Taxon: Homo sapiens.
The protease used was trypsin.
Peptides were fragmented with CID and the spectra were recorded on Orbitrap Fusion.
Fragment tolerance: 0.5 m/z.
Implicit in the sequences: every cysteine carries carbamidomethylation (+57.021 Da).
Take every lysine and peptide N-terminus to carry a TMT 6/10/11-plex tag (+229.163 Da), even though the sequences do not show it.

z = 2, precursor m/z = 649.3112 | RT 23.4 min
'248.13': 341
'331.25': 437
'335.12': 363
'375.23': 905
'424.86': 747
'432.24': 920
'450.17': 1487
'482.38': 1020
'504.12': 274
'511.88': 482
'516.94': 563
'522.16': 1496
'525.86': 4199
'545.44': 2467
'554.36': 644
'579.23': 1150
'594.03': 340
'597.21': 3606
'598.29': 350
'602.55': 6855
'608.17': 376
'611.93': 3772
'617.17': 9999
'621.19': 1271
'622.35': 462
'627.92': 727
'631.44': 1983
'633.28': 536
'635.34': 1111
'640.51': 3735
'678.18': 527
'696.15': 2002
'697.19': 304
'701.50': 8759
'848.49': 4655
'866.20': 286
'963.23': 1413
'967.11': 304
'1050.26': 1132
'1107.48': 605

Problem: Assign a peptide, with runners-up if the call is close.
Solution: TTGIVM(ox)DSGDG [high]

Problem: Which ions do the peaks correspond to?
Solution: y3+ +GDG 248.13 | y4+ +S 335.12 | y5+ +D 450.17 | y6+ +M(ox) 597.21 | y7+ +V 696.15 | y9+ +GI 866.20 | b1+ +T 331.25 | b2+ +T 432.24 | b4+ +GI 602.55 | b5+ +V 701.50 | b6+ +M(ox) 848.49 | b7+ +D 963.23 | b8+ +S 1050.26 | b9+ +G 1107.48 | y6-H2O+ 579.23 | y7-H2O+ 678.18 | precursor-H2O++ 640.51 | y6+ iso1 598.29 | y7+ iso1 697.19

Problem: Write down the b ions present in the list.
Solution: b1, b2, b4, b5, b6, b7, b8 and b9.

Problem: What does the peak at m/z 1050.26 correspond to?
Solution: Peak at m/z 1050.26, assigned b8+: the first 8 residues (TTGIVMDS), charge 1+.

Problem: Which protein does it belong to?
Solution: Actin, cytoplasmic 2 (ACTG1, P63261), residues 148 to 158 (not unique: other genes encoding it, 7).

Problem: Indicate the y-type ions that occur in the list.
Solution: y3, y4, y5, y6, y7 and y9.